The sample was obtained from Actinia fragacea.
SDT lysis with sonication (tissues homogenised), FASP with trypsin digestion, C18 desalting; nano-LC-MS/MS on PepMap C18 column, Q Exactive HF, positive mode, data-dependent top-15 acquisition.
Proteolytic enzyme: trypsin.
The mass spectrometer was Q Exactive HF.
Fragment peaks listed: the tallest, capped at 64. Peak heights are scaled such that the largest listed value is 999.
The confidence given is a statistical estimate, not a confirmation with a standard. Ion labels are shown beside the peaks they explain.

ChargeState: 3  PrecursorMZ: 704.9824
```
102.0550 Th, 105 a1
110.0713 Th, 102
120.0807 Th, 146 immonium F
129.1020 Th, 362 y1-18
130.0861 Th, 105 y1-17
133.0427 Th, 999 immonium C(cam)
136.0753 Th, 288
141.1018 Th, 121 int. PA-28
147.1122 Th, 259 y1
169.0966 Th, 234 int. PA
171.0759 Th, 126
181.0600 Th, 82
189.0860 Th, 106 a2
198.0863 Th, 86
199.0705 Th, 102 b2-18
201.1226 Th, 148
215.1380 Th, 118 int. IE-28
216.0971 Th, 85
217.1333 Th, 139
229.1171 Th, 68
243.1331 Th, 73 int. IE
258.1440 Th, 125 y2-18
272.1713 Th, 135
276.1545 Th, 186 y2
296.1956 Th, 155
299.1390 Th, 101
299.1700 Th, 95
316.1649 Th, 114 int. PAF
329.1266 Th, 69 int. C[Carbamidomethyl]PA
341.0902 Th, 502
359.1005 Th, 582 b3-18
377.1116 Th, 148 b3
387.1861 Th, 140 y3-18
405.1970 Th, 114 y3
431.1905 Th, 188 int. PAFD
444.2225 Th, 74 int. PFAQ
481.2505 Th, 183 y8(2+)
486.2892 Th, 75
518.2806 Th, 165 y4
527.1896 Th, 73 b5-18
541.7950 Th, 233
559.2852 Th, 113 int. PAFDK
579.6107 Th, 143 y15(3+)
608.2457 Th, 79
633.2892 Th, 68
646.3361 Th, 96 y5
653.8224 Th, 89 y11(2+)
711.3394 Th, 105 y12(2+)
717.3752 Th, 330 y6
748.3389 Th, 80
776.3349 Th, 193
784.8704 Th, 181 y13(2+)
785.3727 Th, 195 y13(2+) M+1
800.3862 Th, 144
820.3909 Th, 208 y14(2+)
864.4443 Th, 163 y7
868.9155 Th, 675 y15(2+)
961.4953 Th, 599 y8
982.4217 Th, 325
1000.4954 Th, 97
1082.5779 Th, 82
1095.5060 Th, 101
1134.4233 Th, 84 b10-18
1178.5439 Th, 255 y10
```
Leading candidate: ESC[Carbamidomethyl]PAFDKGC[Carbamidomethyl]PFAQIEEK, probability 0.99
Mods: carbamidomethylation on C3 and carbamidomethylation on C10; Theoretical neutral mass: 2111.9292 Da; Precursor mass error: -1.8 ppm; Explained intensity: 69%; Source protein: heme oxygenase (biliverdin-producing) (LOC116298139, A0A6P8I4I4); Residues whose order the peaks leave open: E1-C3, G9-C10